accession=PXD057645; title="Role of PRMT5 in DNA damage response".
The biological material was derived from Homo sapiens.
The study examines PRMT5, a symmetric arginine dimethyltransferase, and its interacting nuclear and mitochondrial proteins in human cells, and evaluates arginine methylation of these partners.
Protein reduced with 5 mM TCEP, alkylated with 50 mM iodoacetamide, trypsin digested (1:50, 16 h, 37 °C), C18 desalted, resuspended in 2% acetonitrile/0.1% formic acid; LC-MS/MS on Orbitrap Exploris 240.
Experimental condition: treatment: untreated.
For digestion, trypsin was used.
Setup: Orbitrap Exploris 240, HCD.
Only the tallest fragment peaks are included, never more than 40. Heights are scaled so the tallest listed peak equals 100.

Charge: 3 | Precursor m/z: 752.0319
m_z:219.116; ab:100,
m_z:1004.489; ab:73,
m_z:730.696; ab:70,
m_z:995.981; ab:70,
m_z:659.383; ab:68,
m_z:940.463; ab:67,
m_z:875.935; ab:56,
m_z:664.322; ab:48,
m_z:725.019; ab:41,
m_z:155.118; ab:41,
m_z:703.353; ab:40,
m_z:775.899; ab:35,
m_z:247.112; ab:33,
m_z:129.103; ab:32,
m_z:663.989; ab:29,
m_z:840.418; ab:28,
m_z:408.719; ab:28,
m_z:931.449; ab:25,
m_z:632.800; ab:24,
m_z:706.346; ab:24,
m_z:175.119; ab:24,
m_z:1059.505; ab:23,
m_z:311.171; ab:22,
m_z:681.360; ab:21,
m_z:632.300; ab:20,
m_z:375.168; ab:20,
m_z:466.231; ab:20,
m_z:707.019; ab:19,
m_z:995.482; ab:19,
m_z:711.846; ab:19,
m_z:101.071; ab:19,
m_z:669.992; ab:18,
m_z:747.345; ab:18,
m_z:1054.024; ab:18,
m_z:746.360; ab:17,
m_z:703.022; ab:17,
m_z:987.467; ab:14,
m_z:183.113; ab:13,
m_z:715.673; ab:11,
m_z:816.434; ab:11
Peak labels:
175.119: y1+ +R
816.434: y6+
408.719: y6++
931.449: y7+ +D
466.231: y7++
711.846: y11++
775.899: y12++ +K
840.418: y13++ +E
875.935: y14++ +A
940.463: y15++ +E
1004.489: y16++ +Q
669.992: y16+++
1054.024: y17++ +V
703.022: y17+++
247.112: b2+ +M[Oxidation]V
375.168: b3+ +Q
995.482: y16-H2O++
995.981: y16-NH3++
183.113: b2-CH4SO+
311.171: b3-CH4SO+
219.116: a2+
730.696: precursor-CH4SO+++
746.360: precursor-NH3+++
101.071: imm(Q)
703.353: y17+++ iso1
Peptide: M[Oxidation]VQEAEKYKAEDEVQRER (firm)
Modified residues: oxidation on M1 | Elemental formula: C93H152N28O35S | Calculated mass: 2253.0696 Da | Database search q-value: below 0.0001 | Protein: Heat shock 70 kDa protein 1A (HSPA1A, P0DMV8) | Residues: 518-535 | Protein's organism: Homo sapiens